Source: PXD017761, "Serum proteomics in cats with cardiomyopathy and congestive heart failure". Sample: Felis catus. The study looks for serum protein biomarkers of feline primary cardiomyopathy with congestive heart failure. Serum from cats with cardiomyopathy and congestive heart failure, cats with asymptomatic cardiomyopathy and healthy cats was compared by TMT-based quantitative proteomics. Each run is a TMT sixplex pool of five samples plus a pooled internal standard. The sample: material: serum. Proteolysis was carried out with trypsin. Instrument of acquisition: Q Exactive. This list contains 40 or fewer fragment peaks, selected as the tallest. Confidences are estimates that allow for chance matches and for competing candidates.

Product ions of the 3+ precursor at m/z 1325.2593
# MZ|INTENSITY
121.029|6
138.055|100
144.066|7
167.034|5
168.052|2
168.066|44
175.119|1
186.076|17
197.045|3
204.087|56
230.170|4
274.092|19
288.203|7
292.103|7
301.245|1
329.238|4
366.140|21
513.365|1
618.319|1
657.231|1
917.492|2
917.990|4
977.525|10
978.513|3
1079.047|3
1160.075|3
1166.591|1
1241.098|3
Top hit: [+229.1629]-VIATYLNESQDLR plus an N-glycan near 2223 Da; its composition is open
Certainty: high
Measured neutral mass: 3972.756 Da
Matched peaks: oxonium HexNAc fragment 138.055 | oxonium HexNAc fragment 144.066 | oxonium HexNAc-2H2O 168.066 | y1+ 175.119 | oxonium HexNAc-H2O 186.076 | oxonium HexNAc 204.087 | whole tag 230.170 | y2+ 288.203 | a1+ 301.245 | b1+ 329.238 | oxonium HexHexNAc 366.140 | b3+ 513.365 | y5+ 618.319 | Y1++ 977.525 | Y2++ 1079.047 | Y3++ 1160.075 | Y4++ 1241.098